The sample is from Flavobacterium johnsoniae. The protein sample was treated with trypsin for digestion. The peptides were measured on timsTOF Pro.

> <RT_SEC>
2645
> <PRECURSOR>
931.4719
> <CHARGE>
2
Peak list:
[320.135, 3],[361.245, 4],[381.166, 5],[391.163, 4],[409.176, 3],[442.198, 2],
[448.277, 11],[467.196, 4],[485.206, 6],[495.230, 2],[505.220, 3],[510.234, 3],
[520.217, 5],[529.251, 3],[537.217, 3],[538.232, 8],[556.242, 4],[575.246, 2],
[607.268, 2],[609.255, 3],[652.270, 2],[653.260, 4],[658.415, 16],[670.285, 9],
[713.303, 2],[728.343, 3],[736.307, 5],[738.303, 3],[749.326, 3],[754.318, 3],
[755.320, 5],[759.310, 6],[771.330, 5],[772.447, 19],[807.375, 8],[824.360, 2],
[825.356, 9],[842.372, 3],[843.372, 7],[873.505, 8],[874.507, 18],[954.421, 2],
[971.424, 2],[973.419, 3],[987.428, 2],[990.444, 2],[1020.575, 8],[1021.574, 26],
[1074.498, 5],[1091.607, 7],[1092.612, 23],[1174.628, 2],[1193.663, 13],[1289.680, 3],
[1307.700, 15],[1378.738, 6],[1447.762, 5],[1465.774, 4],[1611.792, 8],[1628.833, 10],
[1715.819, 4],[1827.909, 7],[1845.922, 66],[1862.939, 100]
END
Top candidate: FSYSANTAFTNPISTLK (very high)
Modifications: none | Molecular formula: C85H128N20O27 | Calculated monoisotopic mass: 1860.9258 Da | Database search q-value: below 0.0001 | Order not shown by the fragments: F1-S4, P12-I13, T15-L16
Annotated peaks: 361.245 -> y(3); 448.277 -> y(4); 658.415 -> y(6); 772.447 -> y(7); 873.505 -> y(8); 1020.575 -> y(9); 1091.607 -> y(10); 485.206 -> b(4); 556.242 -> b(5); 670.285 -> b(6); 771.330 -> b(7); 842.372 -> b(8); 1715.819 -> b(16); 1289.680 -> y(12)-NH3; 1447.762 -> y(14)-NH3; 467.196 -> b(4)-H2O; 538.232 -> b(5)-H2O; 652.270 -> b(6)-H2O; 653.260 -> b(6)-NH3; 824.360 -> b(8)-H2O; 971.424 -> b(9)-H2O